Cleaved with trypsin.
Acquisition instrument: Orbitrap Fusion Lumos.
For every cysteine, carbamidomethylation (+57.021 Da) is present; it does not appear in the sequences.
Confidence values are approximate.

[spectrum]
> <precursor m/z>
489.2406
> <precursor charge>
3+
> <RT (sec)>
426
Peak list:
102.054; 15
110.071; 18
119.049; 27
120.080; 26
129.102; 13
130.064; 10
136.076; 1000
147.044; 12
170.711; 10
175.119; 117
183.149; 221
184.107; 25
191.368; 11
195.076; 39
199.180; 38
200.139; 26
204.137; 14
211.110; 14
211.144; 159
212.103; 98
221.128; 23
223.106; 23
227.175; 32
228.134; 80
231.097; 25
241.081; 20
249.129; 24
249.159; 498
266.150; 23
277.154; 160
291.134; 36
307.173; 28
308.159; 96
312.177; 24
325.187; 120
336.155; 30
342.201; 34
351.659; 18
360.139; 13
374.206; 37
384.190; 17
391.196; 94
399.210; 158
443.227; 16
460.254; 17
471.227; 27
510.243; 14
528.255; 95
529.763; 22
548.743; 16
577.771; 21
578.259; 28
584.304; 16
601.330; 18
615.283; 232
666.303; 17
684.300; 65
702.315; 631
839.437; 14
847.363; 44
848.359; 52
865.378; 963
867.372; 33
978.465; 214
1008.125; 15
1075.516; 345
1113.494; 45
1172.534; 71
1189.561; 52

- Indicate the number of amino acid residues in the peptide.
  12 residues in total.

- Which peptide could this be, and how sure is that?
  YLNPLYSSESHR
Probability correct: 0.99

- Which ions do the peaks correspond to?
  m/z 102.054: immonium E
m/z 110.071: immonium H
m/z 136.076: immonium Y
m/z 175.119: y1
m/z 183.149: int. PL-28
m/z 184.107: int. NP-28
m/z 200.139: int. LN-28
m/z 211.144: int. PL
m/z 212.103: int. NP
m/z 228.134: int. LN
m/z 249.159: a2
m/z 277.154: b2
m/z 312.177: y2
m/z 325.187: int. LNP
m/z 351.659: y6^2
m/z 374.206: int. PLY
m/z 391.196: b3
m/z 399.210: y3
m/z 471.227: b4-17
m/z 510.243: y4-18
m/z 528.255: y4
m/z 584.304: b5-17
m/z 601.330: b5
m/z 615.283: y5
m/z 684.300: y6-18
m/z 702.315: y6
m/z 847.363: y7-18
m/z 848.359: y7-17
m/z 865.378: y7
m/z 978.465: y8
m/z 1075.516: y9
m/z 1172.534: y10-17
m/z 1189.561: y10

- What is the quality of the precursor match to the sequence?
  The error is +0.2 ppm, given a calculated m/z of 489.2405.